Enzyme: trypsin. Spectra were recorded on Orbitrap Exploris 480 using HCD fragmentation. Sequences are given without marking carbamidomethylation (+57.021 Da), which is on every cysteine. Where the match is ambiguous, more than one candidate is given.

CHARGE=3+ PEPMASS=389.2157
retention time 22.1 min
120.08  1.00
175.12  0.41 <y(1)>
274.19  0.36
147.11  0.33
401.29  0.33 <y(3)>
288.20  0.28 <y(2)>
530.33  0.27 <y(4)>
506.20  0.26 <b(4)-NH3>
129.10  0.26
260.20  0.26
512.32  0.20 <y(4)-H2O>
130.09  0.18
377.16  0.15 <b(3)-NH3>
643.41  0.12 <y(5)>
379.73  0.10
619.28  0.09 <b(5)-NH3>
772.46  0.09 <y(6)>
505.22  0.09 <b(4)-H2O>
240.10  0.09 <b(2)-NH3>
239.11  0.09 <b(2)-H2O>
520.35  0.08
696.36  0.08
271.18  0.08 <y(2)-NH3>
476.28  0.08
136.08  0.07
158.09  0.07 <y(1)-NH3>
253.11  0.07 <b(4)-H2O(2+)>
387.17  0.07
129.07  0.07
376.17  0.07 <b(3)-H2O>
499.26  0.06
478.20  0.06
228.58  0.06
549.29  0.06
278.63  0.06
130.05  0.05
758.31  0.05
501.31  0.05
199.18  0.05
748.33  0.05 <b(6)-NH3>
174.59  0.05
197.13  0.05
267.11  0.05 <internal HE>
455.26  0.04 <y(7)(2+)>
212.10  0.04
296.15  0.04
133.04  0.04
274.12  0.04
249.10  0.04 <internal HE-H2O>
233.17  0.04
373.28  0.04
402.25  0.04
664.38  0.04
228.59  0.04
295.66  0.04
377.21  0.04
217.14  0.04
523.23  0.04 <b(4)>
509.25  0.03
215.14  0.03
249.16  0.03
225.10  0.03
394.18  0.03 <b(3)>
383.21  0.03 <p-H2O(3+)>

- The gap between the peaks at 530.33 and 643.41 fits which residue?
  A difference of 113.08 is observed; it matches leucine or isoleucine (L/I), residue mass 113.08.

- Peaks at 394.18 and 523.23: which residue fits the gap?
  Observed difference: 129.05. Matching residue: glutamate (E). Residue mass: 129.04.

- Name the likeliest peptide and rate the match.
  1. QQHELELLR | 0.99

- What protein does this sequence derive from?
  Pericentrin (PCNT, O95613), residues 299 to 307.

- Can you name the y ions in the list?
  y1, y2, y3, y4, y5, y6 and y7.

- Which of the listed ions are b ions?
  b3 and b4.

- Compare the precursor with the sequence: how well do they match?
  Error +0.1 ppm vs. calculated m/z 389.2157.